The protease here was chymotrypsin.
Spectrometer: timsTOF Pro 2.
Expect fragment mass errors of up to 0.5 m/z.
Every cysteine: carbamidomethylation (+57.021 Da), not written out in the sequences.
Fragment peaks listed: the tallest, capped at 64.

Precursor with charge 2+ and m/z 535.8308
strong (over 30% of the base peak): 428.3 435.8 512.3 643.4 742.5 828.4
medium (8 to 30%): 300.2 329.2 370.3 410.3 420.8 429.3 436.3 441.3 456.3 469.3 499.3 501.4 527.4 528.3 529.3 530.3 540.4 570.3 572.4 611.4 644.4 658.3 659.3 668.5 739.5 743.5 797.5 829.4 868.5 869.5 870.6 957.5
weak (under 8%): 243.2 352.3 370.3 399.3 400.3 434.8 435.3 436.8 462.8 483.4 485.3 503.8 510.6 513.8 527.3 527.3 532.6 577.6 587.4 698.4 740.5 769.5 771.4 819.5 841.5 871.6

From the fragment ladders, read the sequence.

Precursor (2+) at m/z 535.8308: neutral mass 1069.647 Da.

y series, read from the C-terminus, beginning at water plus a proton (19.018):
y? 501.4: +482.4 = a gap (residues unknown)
y? 572.4: +71.0 = A
y? 643.4: +71.0 = A
y? 742.5: +99.1 = V
y? 870.6: +128.1 = K/Q
What is left from the last y ion to MH+: 200.1 = perhaps A + E, or L/I + S, or T + V (order unknown)

The b series is read from the N-terminus and starts from a proton (1.007):
b? 329.2: +328.2 = a gap (residues unknown)
b? 428.3: +99.1 = V
b? 499.3: +71.0 = A
b? 570.3: +71.0 = A
b? 698.4: +128.1 = K/Q
b? 797.5: +99.1 = V
b? 868.5: +71.0 = A
Whole peptide (MH+, less water) minus the last b ion: 184.1 = perhaps A + L/I, or P + S (order unknown)

So far the sequence reads [200.1 Da](K/Q)VAA(K/Q)VA[184.1 Da], with masses in place of the unread parts.

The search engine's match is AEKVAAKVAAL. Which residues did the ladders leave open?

Gap 200.1 -> AE (200.080)
Gap 184.1 -> AL (184.121)
Total: 1069.650 Da calculated, 1069.647 Da from the precursor.

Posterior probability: 99%
Ion assignments: 329.2: b3; 400.3: a4; 410.3: b4-H2O; 428.3: b4; 429.3: b4 iso1; 435.8: y9(2+); 483.4: y5-H2O; 499.3: b5; 501.4: y5; 570.3: b6; 572.4: y6; 643.4: y7; 644.4: y7 iso1; 698.4: b7; 742.5: y8; 743.5: y8 iso1; 769.5: a8; 797.5: b8; 868.5: b9; 870.6: y9; 871.6: y9 iso1